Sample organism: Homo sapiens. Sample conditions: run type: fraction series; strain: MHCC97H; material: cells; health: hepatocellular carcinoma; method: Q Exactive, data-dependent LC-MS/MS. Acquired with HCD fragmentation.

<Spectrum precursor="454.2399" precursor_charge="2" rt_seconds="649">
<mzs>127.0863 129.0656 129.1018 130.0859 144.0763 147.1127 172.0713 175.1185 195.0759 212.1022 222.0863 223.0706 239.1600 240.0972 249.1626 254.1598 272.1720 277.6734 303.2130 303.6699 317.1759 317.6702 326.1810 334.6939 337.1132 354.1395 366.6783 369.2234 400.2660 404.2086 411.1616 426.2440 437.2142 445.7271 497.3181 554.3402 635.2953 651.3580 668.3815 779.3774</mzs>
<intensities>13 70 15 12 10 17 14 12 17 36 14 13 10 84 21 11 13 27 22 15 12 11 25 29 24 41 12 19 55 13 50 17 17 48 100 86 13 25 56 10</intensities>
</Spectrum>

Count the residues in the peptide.
8 residues long.

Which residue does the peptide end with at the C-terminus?
K = lysine.

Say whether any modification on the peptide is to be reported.
Yes - cyclisation to pyroglutamate on the N-terminus.

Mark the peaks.
y4 at 497.3181, y5 at 554.3402, b2 at 240.0972, y6 at 668.3815, y3 at 400.2660, b4 at 411.1616, parent-NH3++ at 445.7271, b3 at 354.1395, a2 at 212.1022, y6++ at 334.6939, y5++ at 277.6734, y6-NH3++ at 326.1810, y6-NH3 at 651.3580, b3-NH3 at 337.1132, y2 at 303.2130, y4++ at 249.1626, y1 at 147.1127, y1-H2O at 129.1018, b2-H2O at 222.0863, int NG at 172.0713, b2-NH3 at 223.0706, y1-NH3 at 130.0859, int PR at 254.1598, int NG-CO at 144.0763

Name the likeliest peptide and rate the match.
[Gln->pyro-Glu]-QQNGPPRK - secure

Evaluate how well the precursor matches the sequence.
That is an error of -2.1 ppm, since the calculated m/z is 454.2409.

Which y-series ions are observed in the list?
y1, y2, y3, y4, y5 and y6.